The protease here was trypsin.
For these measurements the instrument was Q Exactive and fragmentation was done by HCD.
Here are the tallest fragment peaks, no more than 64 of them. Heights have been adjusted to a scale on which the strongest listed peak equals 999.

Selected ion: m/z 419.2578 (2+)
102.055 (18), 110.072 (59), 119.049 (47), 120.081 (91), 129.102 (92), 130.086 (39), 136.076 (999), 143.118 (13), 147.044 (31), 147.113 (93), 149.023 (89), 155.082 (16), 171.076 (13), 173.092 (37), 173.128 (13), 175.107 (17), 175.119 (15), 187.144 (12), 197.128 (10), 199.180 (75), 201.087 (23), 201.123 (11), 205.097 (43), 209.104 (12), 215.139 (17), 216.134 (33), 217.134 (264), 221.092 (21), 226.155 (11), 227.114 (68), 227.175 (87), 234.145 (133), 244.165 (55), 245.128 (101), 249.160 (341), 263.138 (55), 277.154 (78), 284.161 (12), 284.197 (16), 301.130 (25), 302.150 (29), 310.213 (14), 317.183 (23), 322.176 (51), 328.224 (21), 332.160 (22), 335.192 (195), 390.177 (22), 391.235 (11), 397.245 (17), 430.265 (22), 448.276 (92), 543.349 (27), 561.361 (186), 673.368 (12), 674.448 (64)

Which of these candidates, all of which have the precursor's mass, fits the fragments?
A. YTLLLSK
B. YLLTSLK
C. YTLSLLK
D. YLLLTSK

Candidate D: YLLLTSK. Tally of matched b and y ions: 3 for A, 5 for B, 2 for C and 7 for D.

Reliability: 99%
Annotated peaks:
129.10	y1-H2O
130.09	y1-NH3
136.08	immonium Y
147.11	y1
187.14	int. LT-CO
197.13	int. LT-H2O
199.18	int. LL-CO
215.14	int. LT
216.13	y2-H2O
227.18	int. LL
234.15	y2
249.16	a2
277.15	b2
310.21	int. LLT-H2O
317.18	y3-H2O
328.22	int. LLT
335.19	y3
430.27	y4-H2O
448.28	y4
543.35	y5-H2O
561.36	y5
674.45	y6